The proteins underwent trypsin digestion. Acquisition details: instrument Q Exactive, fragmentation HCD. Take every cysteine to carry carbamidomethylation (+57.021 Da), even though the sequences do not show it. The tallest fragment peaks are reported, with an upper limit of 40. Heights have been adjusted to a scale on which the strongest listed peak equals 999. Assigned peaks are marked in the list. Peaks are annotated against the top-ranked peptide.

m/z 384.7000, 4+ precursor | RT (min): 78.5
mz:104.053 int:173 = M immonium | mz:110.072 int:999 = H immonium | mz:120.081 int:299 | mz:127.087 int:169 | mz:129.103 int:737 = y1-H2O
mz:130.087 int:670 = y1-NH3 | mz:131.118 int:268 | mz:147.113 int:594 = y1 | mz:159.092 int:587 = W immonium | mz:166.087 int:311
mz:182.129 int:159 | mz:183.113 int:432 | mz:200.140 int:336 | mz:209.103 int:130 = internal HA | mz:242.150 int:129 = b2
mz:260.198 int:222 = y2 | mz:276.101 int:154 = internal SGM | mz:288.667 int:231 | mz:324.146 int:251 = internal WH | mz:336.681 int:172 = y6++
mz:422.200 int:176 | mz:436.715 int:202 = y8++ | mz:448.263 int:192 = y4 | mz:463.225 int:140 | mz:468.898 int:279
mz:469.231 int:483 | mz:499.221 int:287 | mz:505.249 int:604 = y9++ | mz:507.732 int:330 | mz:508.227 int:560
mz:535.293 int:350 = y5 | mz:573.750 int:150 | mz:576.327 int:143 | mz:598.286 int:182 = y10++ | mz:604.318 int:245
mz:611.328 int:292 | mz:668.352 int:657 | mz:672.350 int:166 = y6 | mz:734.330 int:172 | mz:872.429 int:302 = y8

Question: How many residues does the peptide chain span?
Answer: It contains 13 residues.

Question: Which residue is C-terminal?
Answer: Lysine, K.

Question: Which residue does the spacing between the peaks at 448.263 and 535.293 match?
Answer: The residue matching the gap of 87.030 is serine (S), residue mass 87.032.

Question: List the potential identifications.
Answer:
1. IQVWHAEHSGMLK	0.99